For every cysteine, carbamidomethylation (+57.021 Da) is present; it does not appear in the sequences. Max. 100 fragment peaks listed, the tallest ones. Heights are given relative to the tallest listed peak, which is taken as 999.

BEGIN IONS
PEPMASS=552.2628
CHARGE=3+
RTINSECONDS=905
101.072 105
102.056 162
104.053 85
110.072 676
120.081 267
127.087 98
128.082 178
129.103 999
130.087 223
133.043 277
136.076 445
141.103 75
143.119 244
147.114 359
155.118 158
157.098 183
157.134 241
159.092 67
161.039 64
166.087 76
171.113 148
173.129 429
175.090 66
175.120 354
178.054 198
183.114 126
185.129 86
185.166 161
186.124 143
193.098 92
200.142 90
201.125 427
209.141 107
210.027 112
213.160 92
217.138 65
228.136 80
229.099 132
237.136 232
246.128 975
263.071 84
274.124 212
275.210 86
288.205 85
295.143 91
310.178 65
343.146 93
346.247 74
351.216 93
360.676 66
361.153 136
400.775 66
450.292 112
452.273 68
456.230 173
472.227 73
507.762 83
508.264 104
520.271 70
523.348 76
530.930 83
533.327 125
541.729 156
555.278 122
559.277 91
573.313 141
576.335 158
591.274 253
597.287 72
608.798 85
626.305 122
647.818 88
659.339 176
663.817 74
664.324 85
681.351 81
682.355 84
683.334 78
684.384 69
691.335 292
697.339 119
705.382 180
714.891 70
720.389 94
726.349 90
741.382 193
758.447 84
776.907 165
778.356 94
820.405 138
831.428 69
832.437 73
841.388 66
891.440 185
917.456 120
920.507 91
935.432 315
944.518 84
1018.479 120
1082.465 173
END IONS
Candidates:
1. CLSLVM(ox)DDETEAKK | 99%
Error: +4.6 ppm
Bond coverage: 11 of 13
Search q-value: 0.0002
Neutral mass: 1653.767 Da
Ion assignments: 147.114: y1 +K; 275.210: y2 +K; 346.247: y3 +A; 576.335: y5 +TE; 705.382: y6 +E; 820.405: y7 +D; 935.432: y8 +D; 1082.465: y9 +M(ox); 541.729: y9²⁺; 591.274: y10²⁺ +V; 647.818: y11²⁺ +L; 691.335: y12²⁺ +S; 274.124: b2 +CL; 361.153: b3 +S; 573.313: b5 +LV; 129.103: y1-H2O; 130.087: y1-NH3; 1018.479: y9-CH4SO; 559.277: y10-CH4SO²⁺; 343.146: b3-H2O; 456.230: b4-H2O; 133.043: a1; 246.128: a2; 530.930: precursor-CH4SO³⁺; 102.056: imm E; 104.053: imm M

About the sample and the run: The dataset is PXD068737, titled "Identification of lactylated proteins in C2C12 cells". Material from Mus musculus was analysed. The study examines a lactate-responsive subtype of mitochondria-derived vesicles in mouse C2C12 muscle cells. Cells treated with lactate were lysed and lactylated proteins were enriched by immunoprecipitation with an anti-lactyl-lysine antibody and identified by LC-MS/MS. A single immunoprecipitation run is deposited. Sample details: strain: C2C12; material: cells; treatment: lactate; dose: 50 mM; extract: anti-lactyl-lysine immunoprecipitation. Cleaved with trypsin. Acquisition details: instrument Orbitrap Exploris 480, fragmentation HCD.